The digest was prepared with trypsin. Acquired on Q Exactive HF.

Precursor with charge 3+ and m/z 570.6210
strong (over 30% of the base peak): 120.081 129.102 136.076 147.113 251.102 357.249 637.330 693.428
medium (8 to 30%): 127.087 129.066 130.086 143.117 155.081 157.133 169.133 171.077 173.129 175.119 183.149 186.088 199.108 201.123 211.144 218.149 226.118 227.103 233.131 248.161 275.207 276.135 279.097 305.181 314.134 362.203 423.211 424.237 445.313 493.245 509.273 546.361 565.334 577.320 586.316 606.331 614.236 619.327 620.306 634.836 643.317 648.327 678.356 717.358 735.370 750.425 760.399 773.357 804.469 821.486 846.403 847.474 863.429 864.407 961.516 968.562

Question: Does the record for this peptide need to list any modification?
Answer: No reportable modification.

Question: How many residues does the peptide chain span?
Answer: Length: 16 residues.

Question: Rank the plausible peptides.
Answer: AGPESDGQFQFTGIKK
Confidence: 99%
Other candidates: none close

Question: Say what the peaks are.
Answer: imm(F) (120.081); b_2+ (129.066); y_1-H2O+ (129.102); y_1-NH3+ (130.086); y_1+ (147.113); b_3+ (226.118); y_2+ (275.207); int. PES (314.134); y_4+ (445.313); y_5+ (546.361); y_10++ (577.320); b_7+ (614.236); y_11++ (634.836); y_12++ (678.356); y_6+ (693.428); y_7-NH3+ (804.469); y_7+ (821.486); y_8+ (968.562)

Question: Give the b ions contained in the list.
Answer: b2, b3 and b7.